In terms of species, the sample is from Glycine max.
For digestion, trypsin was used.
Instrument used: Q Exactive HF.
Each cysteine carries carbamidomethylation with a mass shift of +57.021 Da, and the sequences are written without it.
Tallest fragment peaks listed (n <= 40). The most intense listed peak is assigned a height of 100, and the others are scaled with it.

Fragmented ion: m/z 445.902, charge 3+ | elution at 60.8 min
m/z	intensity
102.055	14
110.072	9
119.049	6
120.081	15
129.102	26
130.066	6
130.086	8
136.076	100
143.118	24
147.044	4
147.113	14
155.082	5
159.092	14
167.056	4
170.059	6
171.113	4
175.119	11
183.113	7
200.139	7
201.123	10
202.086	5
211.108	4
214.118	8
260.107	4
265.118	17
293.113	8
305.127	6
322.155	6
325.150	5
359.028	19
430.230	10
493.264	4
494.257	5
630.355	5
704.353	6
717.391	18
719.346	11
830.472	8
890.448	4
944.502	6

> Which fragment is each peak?
ion	m/z
y1 +K	147.11
y5	630.36
y6 +S	717.39
y7 +L	830.47
b2 +YE	293.11
y1-H2O	129.10
y1-NH3	130.09
y2-NH3++	130.07
a2	265.12
internal-LS-H2O	183.11
internal-LS	201.12
internal-VN	214.12
E immonium	102.06
Y immonium	136.08

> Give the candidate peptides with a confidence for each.
YEVNLSTRPEK (0.99)

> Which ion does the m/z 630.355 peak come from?
The identity of the m/z 630.355 peak is y5: the last 5 residues (TRPEK), charge 1+.

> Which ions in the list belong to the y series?
y1, y5, y6 and y7.

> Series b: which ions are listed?
b2.

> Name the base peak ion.
Ion Y immonium is the peak at m/z 136.076: the immonium ion of tyrosine.